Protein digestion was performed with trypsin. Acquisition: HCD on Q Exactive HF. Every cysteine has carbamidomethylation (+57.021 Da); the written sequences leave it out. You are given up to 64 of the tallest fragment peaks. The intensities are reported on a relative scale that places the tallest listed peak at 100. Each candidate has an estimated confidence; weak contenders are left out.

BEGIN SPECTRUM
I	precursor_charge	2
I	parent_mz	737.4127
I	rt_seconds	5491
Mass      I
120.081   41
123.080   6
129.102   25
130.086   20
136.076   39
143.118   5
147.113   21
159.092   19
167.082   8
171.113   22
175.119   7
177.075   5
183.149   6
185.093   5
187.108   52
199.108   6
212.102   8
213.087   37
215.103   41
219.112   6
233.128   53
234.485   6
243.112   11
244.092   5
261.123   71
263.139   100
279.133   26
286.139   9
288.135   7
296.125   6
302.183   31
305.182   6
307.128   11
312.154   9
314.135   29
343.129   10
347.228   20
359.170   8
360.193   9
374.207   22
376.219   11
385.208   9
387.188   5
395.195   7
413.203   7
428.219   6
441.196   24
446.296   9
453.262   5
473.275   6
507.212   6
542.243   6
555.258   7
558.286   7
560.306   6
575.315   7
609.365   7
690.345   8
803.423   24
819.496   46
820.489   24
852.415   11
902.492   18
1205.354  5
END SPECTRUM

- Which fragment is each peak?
  147.11	y_1 +K
347.23	y_3 +SL
446.30	y_4 +V
609.37	y_5 +Y
819.50	y_7 +PL
199.11	b_2 +TP
314.14	b_3 +D
413.20	b_4 +V
542.24	b_5 +E
129.10	y_1-H2O
130.09	y_1-NH3
296.13	b_3-H2O
395.20	b_4-H2O
171.11	a_2
286.14	a_3
385.21	a_4
312.15	PDV internal
374.21	PLY internal
441.20	PDVE internal
473.28	PLYV internal
560.31	PLYVS internal
136.08	imm. Y

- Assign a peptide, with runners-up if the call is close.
  TPDVEIPLYVSLK
Chance of being right: 99%
Competing matches: nothing close